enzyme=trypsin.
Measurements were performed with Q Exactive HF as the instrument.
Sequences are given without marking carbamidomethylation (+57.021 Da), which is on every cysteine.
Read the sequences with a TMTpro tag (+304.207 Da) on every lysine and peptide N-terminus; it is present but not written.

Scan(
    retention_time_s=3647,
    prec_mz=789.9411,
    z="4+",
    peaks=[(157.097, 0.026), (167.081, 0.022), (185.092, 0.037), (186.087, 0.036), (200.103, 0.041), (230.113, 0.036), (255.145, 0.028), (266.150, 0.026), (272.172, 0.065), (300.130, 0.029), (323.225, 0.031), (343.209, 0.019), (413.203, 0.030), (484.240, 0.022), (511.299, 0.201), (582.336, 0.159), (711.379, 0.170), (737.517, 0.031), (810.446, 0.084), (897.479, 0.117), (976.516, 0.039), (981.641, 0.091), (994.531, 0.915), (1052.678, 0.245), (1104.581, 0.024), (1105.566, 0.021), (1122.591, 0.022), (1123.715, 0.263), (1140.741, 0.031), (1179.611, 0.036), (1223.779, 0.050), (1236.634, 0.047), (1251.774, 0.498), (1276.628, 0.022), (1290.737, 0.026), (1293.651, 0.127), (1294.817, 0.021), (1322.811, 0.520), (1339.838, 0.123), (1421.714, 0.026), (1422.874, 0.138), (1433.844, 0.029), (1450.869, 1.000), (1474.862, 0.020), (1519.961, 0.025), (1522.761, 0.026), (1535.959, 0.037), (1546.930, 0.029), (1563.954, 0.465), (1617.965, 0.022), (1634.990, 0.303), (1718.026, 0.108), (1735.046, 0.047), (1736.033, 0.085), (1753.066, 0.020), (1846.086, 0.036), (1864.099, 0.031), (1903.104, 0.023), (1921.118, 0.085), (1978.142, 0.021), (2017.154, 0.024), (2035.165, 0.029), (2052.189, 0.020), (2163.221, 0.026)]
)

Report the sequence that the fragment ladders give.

Precursor m/z 789.9411 at 4+ works out to 3155.735 Da neutral mass.

Here is the y series, read from the C-terminus and starting from water plus a proton (19.018):
y2 272.172: +253.154 = a gap, perhaps P + R
y3 343.209: +71.037 = A
y5 511.299: +168.090 = a gap, perhaps A + P
y6 582.336: +71.037 = A
y7 711.379: +129.043 = E
y8 810.446: +99.067 = V
y9 897.479: +87.033 = S
y10 994.531: +97.052 = P
y11 1122.591: +128.060 = Q
y12 1179.611: +57.020 = G
y13 1236.634: +57.023 = G
y14 1293.651: +57.017 = G
y15 1421.714: +128.063 = Q
y16 1522.761: +101.047 = T
Last y ion to whole peptide (MH+): 1633.98 = residues left unassigned

Take a proton (1.007) as the start and read the b series from the N-terminus:
b1 737.517: +736.510 = K(+304.21) with the terminal +304.21
b3 981.641: +244.124 = a gap, perhaps F + P, or L/I + M
b4 1052.678: +71.037 = A
b5 1123.715: +71.037 = A
b6 1251.774: +128.059 = Q
b7 1322.811: +71.037 = A
b8 1450.869: +128.058 = Q
b9 1563.954: +113.085 = L/I
b10 1634.990: +71.036 = A
b11 1736.033: +101.043 = T
b12 1864.099: +128.066 = Q
b13 1921.118: +57.019 = G
b14 1978.142: +57.024 = G
b15 2035.165: +57.023 = G
b16 2163.221: +128.056 = Q

So far the sequence reads K<gap 244.124>AAQAQLATQGGGQPSVEA<gap 168.090>A<gap 253.154>, with masses in place of the unread parts. Mass does not tell L from I, so L stands for either.

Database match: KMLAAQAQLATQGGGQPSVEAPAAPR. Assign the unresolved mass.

- ML: calculated 244.125, observed 244.124
- PA: calculated 168.090, observed 168.090
- PR: calculated 253.154, observed 253.154
Calculated mass 3155.737 Da; observed 3155.735 Da.

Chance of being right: 0.99
Assigned peaks: 157.097 int PS-CO, 167.081 int PS-H2O, 185.092 int PS, 186.087 int QG, 200.103 int AQ, 230.113 int TQ, 255.145 y(2)-NH3, 272.172 y(2), 300.130 int QGGG, 343.209 y(3), 413.203 int PSVE, 484.240 int PSVEA, 511.299 y(5), 582.336 y(6), 711.379 y(7), 737.517 b(1), 810.446 y(8), 897.479 y(9), 976.516 y(10)-H2O, 981.641 b(3), 994.531 y(10), 1052.678 b(4), 1104.581 y(11)-H2O, 1105.566 y(11)-NH3, 1122.591 y(11), 1123.715 b(5), 1179.611 y(12), 1223.779 a(6), 1236.634 y(13), 1251.774 b(6), 1276.628 y(14)-NH3, 1293.651 y(14), 1294.817 a(7), 1322.811 b(7), 1421.714 y(15), 1422.874 a(8), 1433.844 b(8)-NH3, 1450.869 b(8), 1522.761 y(16), 1535.959 a(9), 1546.930 b(9)-NH3, 1563.954 b(9), 1617.965 b(10)-NH3, 1634.990 b(10), 1718.026 b(11)-H2O, 1736.033 b(11), 1846.086 b(12)-H2O, 1864.099 b(12), 1903.104 b(13)-H2O, 1921.118 b(13), 1978.142 b(14), 2017.154 b(15)-H2O, 2035.165 b(15), 2163.221 b(16)